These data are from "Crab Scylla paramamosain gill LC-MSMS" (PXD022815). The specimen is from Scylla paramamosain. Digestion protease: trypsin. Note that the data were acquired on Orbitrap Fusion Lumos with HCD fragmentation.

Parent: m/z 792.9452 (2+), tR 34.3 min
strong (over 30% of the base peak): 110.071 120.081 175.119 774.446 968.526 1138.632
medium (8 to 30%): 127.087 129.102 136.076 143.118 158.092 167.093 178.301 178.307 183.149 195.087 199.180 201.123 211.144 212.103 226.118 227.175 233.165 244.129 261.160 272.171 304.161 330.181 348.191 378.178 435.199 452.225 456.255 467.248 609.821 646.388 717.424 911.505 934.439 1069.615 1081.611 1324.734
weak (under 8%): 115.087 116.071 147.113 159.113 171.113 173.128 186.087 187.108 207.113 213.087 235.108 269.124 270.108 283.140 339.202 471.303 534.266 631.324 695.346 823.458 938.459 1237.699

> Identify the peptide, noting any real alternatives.
* LFSVGIGHGASTALVR (confidence 99%)

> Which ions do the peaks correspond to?
immonium H = 110.071, y1 = 175.119, y8 = 774.446, y10 = 968.526, immonium F = 120.081, y12 = 1138.632, a2 = 233.165, y9 = 911.505, b2 = 261.160, b3-H2O = 330.181, GH internal = 195.087, y14 = 1324.734, y7 = 717.424, GH-CO internal = 167.093, b3 = 348.191, y1-NH3 = 158.092, y9++ = 456.255, SVG internal = 244.129, SVG-H2O internal = 226.118, GI-CO internal = 143.118, y11 = 1081.611, y6 = 646.388, SV internal = 187.108, SV-CO internal = 159.113, FS internal = 235.108, y13 = 1237.699, FS-CO internal = 207.113, GI internal = 171.113

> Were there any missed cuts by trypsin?
Count: 0.